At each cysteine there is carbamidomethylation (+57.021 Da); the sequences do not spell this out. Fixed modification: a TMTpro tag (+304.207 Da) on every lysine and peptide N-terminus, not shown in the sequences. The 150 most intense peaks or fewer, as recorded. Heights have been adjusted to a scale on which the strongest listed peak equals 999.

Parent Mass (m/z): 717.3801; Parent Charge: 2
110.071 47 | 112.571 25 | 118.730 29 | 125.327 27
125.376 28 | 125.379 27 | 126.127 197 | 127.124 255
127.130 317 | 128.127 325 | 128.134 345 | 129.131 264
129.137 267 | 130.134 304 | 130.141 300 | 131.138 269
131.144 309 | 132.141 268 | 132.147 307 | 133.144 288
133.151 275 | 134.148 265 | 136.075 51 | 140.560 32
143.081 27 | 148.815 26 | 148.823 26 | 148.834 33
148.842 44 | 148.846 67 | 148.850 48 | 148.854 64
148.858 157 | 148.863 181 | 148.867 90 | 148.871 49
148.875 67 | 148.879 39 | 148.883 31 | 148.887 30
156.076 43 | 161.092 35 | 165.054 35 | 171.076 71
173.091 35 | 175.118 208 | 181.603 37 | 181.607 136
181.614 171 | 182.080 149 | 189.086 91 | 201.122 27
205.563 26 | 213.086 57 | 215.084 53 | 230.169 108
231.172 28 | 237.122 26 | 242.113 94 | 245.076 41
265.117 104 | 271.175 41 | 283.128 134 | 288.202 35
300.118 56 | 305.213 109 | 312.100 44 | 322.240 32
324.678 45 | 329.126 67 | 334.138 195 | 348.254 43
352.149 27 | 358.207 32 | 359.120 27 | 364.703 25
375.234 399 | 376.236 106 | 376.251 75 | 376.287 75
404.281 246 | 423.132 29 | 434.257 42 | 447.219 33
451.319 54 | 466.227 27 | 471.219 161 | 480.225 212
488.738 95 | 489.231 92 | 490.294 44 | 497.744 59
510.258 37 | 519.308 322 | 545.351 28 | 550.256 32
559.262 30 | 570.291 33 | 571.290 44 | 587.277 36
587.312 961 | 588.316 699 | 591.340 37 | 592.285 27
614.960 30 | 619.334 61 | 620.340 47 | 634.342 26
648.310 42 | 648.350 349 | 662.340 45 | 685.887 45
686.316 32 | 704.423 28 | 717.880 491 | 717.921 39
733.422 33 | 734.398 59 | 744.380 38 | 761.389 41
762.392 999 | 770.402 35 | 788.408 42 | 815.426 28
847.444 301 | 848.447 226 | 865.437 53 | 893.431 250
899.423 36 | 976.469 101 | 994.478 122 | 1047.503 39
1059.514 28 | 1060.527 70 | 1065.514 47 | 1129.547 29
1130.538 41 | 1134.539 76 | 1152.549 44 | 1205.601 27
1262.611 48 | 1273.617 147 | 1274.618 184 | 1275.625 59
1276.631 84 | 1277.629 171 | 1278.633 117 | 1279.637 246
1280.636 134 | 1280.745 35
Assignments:
175.118: y1 +R
288.202: y2 +L
375.234: y3 +S
587.312: y5 +PD
815.426: y7 +LD
376.251: b1 +A
490.294: b2 +N
619.334: b3 +E
847.444: b5 +LD
1059.514: b7 +PD
271.175: y2-NH3
358.207: y3-NH3
570.291: y5-NH3
348.254: a1
591.340: a3
300.118: int PDS
305.213: cleaved tag
126.127: tag reporter
127.124: tag reporter
127.130: tag reporter
128.127: tag reporter
128.134: tag reporter
129.131: tag reporter
129.137: tag reporter
130.134: tag reporter
130.141: tag reporter
131.138: tag reporter
131.144: tag reporter
132.141: tag reporter
132.147: tag reporter
133.144: tag reporter
133.151: tag reporter
134.148: tag reporter
376.236: y3 iso1
588.316: y5 iso1
620.340: b3 iso1
848.447: b5 iso1
Possible peptides:
1. ANELDPDSLR - firm
PTMs: only the fixed ones
Calculated mass: 1432.7483 Da
Precursor error: -1.8 ppm
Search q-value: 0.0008
Protein match: Histone acetyltransferase KAT6B (KAT6B, Q8WYB5)
Location: 977-986
Observed mass: 1432.746 Da
Order not fixed by the main ion series: L4-D5, P6-D7

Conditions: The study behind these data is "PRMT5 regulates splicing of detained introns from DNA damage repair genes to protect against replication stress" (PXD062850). Species sampled: Homo sapiens. The sample: material: Merkel cell carcinoma cells. Proteins were cut into peptides with trypsin. Measured on Orbitrap Eclipse (HCD).